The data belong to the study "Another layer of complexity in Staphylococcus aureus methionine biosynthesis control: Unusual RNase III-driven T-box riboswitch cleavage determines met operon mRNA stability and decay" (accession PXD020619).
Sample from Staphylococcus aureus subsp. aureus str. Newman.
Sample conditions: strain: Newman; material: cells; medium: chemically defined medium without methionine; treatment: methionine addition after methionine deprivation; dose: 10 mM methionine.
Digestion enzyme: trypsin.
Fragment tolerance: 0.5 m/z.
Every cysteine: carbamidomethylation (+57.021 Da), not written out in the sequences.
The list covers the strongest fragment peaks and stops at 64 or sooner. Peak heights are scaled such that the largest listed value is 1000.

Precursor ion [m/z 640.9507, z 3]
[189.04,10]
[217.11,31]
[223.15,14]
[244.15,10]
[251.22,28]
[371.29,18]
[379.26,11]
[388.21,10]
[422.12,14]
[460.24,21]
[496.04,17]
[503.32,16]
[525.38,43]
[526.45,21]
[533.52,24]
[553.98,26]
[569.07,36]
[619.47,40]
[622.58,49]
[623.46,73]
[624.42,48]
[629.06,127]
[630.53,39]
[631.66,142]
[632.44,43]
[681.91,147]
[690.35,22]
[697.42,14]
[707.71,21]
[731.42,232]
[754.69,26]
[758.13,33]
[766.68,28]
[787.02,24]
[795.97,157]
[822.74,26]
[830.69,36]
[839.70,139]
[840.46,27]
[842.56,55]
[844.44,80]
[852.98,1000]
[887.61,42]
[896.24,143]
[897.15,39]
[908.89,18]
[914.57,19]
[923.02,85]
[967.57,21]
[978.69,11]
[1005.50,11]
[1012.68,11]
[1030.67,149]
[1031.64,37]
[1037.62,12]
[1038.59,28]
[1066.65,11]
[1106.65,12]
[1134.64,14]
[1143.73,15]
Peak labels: 630.53 [y5] | 681.91 [y11²⁺] | 731.42 [y12²⁺ +V] | 795.97 [y13²⁺ +E] | 852.98 [y14²⁺ +N] | 569.07 [y14³⁺] | 217.11 [b2 +SE] | 460.24 [b4 +NE] | 787.02 [y13-H2O²⁺]
Suggested sequence: SENEVDDMIEEPEKEK
Confidence: very strong, 99%
Mods: none | Formula: C78H125N19O35S | Mass error: -0.2 ppm | Explained intensity: 46% | Cleavages seen: 5 of 15 | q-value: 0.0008 | Organism: Staphylococcus aureus | Order not shown by the fragments: S1-E2, D6-E11, P12-K16